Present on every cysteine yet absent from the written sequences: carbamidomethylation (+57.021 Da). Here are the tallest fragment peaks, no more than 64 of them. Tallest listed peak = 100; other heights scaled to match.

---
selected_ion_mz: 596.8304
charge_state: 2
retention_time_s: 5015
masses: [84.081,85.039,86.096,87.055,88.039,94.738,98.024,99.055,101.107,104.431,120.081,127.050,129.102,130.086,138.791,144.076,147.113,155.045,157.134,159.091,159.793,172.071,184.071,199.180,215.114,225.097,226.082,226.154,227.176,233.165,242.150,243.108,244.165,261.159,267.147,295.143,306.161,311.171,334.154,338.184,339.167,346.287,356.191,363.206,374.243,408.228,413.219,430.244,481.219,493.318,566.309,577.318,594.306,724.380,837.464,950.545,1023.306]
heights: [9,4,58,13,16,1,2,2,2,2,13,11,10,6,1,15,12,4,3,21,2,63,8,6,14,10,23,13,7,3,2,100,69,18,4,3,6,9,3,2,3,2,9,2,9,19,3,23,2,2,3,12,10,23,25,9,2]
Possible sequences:
1) NGAILFFWPK (0.99)
Calculated mass: 1191.6441 Da
Error: +1.8 ppm
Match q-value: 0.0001
Taxon: Helicobacter pylori
Neutral mass: 1191.646 Da
Ion assignments: [(147.113, "y1 +K"), (244.165, "y2 +P"), (430.244, "y3 +W"), (577.318, "y4 +F"), (724.380, "y5 +F"), (837.464, "y6 +L"), (950.545, "y7 +I"), (172.071, "b2 +NG"), (243.108, "b3 +A"), (356.191, "b4 +I"), (129.102, "y1-H2O"), (130.086, "y1-NH3"), (226.154, "y2-H2O"), (413.219, "y3-NH3"), (155.045, "b2-NH3"), (225.097, "b3-H2O"), (226.082, "b3-NH3"), (338.184, "b4-H2O"), (339.167, "b4-NH3"), (87.055, "a1"), (144.076, "a2"), (215.114, "a3"), (199.180, "internal IL-CO"), (227.176, "internal IL"), (233.165, "internal LF-CO"), (242.150, "internal GAI"), (261.159, "internal LF"), (267.147, "internal FF-CO"), (295.143, "internal FF"), (306.161, "internal FW-CO"), (334.154, "internal FW"), (374.243, "internal ILF"), (408.228, "internal LFF"), (481.219, "internal FFW"), (594.306, "internal LFFW"), (84.081, "imm K-NH3"), (86.096, "imm L/I"), (101.107, "imm K"), (120.081, "imm F"), (159.091, "imm W")]

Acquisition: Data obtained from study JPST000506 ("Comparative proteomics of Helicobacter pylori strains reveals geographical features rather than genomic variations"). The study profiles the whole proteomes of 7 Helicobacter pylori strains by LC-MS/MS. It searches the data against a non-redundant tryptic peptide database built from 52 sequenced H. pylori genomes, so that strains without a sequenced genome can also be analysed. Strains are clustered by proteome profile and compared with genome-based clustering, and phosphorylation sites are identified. Conditions of this sample: organism: Helicobacter pylori. Protein cleavage by trypsin.